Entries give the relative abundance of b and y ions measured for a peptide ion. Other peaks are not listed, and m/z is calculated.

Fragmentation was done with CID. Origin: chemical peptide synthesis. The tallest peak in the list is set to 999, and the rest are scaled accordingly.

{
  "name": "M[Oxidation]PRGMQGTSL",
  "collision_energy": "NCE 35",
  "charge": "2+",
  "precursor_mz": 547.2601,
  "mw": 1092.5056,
  "msms": {"219.13": [500, "y2+"], "245.10": [27, "b2+"], "295.13": [3, "b5++"], "320.18": [46, "y3+"], "359.16": [208, "b6++"], "377.20": [122, "y4+"], "387.67": [42, "b7++"], "401.20": [78, "b3+"], "438.20": [476, "b8++"], "458.22": [88, "b4+"], "473.74": [562, "y9++"], "481.71": [999, "b9++"], "505.26": [182, "y5+"], "589.26": [227, "b5+"], "636.30": [18, "y6+"], "693.32": [41, "y7+"], "717.32": [568, "b6+"], "774.34": [143, "b7+"], "849.42": [35, "y8+"], "875.39": [916, "b8+"], "946.48": [32, "y9+"], "962.42": [107, "b9+"]}
}

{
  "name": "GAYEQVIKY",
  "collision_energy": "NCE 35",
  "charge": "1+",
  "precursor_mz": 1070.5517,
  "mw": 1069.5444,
  "msms": {"310.18": [20, "y2+"], "421.17": [235, "b4+"], "423.26": [68, "y3+"], "522.33": [76, "y4+"], "549.23": [149, "b5+"], "648.30": [951, "b6+"], "650.39": [169, "y5+"], "761.38": [999, "b7+"], "779.43": [59, "y6+"], "889.48": [139, "b8+"], "942.49": [76, "y7+"], "1013.53": [7, "y8+"]}
}

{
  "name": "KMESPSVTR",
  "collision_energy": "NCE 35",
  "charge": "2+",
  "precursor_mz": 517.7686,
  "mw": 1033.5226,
  "msms": {"175.12": [89, "y1+"], "260.14": [89, "b2+"], "276.17": [46, "y2+"], "280.16": [27, "y5++"], "287.14": [17, "b5++"], "323.68": [32, "y6++"], "330.65": [12, "b6++"], "375.24": [33, "y3+"], "380.19": [24, "b7++"], "388.20": [46, "y7++"], "389.19": [161, "b3+"], "430.71": [58, "b8++"], "453.72": [160, "y8++"], "462.27": [73, "y4+"], "476.22": [283, "b4+"], "559.32": [366, "y5+"], "573.27": [66, "b5+"], "646.35": [539, "y6+"], "660.30": [55, "b6+"], "759.37": [114, "b7+"], "775.39": [737, "y7+"], "860.42": [67, "b8+"], "906.43": [999, "y8+"]}
}

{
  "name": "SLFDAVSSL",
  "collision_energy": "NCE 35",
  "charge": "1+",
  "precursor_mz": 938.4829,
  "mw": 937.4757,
  "msms": {"306.17": [11, "y3+"], "348.19": [12, "b3+"], "405.23": [37, "y4+"], "463.22": [72, "b4+"], "476.27": [30, "y5+"], "534.26": [246, "b5+"], "591.30": [50, "y6+"], "633.32": [999, "b6+"], "720.36": [517, "b7+"], "738.37": [100, "y7+"], "807.39": [717, "b8+"], "851.45": [4, "y8+"]}
}

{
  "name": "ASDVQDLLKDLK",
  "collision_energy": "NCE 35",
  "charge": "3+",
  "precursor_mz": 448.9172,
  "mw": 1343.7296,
  "msms": {"147.11": [7, "y1+"], "159.08": [48, "b2+"], "188.12": [1, "y3++"], "260.20": [176, "y2+"], "274.10": [16, "b3+"], "308.71": [1, "y5++"], "365.25": [12, "y6++"], "373.17": [14, "b4+"], "375.22": [4, "y3+"], "422.76": [8, "y7++"], "485.76": [6, "b9++"], "486.79": [73, "y8++"], "501.23": [4, "b5+"], "503.32": [3, "y4+"], "536.32": [72, "y9++"], "543.28": [270, "b10++"], "593.84": [999, "y10++"], "599.82": [4, "b11++"], "616.26": [9, "b6+"], "616.40": [9, "y5+"], "637.35": [140, "y11++"], "729.34": [4, "b7+"], "729.49": [4, "y6+"], "842.43": [8, "b8+"], "844.51": [2, "y7+"], "970.52": [1, "b9+"], "972.57": [1, "y8+"], "1071.64": [1, "y9+"], "1085.55": [1, "b10+"]}
}

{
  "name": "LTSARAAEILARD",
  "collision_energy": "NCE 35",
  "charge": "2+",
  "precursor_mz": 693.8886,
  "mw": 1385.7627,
  "msms": {"215.14": [14, "b2+"], "290.15": [30, "y2+"], "302.17": [6, "b3+"], "336.20": [4, "b7++"], "361.18": [57, "y3+"], "373.21": [18, "b4+"], "394.22": [7, "y7++"], "400.72": [20, "b8++"], "429.74": [4, "y8++"], "457.26": [61, "b9++"], "474.27": [108, "y4+"], "507.79": [26, "y9++"], "513.80": [27, "b10++"], "529.31": [137, "b5+"], "543.31": [54, "y10++"], "549.32": [31, "b11++"], "587.35": [657, "y5+"], "600.35": [58, "b6+"], "627.37": [999, "b12++"], "671.38": [398, "b7+"], "716.39": [127, "y6+"], "787.43": [209, "y7+"], "800.43": [603, "b8+"], "858.47": [423, "y8+"], "913.51": [320, "b9+"], "1014.57": [5, "y9+"], "1026.59": [260, "b10+"], "1085.61": [3, "y10+"], "1097.63": [206, "b11+"], "1172.64": [15, "y11+"], "1273.69": [1, "y12+"]}
}

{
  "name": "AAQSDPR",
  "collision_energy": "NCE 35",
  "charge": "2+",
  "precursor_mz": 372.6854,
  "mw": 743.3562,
  "msms": {"143.08": [50, "b2+"], "175.12": [50, "y1+"], "237.62": [1, "y4++"], "271.14": [107, "b3+"], "272.17": [999, "y2+"], "301.65": [451, "y5++"], "337.17": [49, "y6++"], "358.17": [39, "b4+"], "387.20": [32, "y3+"], "473.20": [618, "b5+"], "474.23": [316, "y4+"], "570.25": [5, "b6+"], "602.29": [118, "y5+"], "673.33": [4, "y6+"]}
}